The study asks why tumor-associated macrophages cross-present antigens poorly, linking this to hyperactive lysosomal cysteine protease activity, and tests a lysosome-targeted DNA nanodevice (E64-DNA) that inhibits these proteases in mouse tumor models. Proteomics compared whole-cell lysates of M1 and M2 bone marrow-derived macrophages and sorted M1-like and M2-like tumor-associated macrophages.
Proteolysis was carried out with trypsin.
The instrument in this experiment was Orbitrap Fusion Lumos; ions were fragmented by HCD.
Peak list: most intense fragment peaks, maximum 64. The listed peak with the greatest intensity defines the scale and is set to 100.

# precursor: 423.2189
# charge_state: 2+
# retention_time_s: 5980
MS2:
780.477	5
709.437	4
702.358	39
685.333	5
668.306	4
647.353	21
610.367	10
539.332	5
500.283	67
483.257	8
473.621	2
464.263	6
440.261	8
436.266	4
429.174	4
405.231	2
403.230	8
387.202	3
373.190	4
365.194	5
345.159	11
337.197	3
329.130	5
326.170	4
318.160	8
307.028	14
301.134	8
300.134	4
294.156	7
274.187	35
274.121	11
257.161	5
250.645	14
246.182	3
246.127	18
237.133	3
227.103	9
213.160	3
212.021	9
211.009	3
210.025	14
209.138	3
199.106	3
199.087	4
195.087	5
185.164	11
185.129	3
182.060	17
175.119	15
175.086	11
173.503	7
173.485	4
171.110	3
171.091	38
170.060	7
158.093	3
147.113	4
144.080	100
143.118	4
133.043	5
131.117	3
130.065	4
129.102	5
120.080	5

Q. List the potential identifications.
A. GKC[Carbamidomethyl]PEVR 85%; else another sequence or form 15%

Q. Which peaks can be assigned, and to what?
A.
m/z 175.119: y1
m/z 274.187: y2
m/z 403.230: y3
m/z 500.283: y4
m/z 250.645: y4^2
m/z 158.093: y1-NH3
m/z 257.161: y2-NH3
m/z 483.257: y4-NH3
m/z 329.130: b3-NH3
m/z 318.160: a3
m/z 326.170: int PEV
m/z 133.043: imm. C(cam)
Probable co-eluting peptide: VLC[Carbamidomethyl]LAVAVGHVK, 3+, precursor 422.59. Ions: y1 147.113, b2 213.160, y2 246.182, b3 373.190, y4 440.261, y5 539.332, y6 610.367, y7 709.437, y8 780.477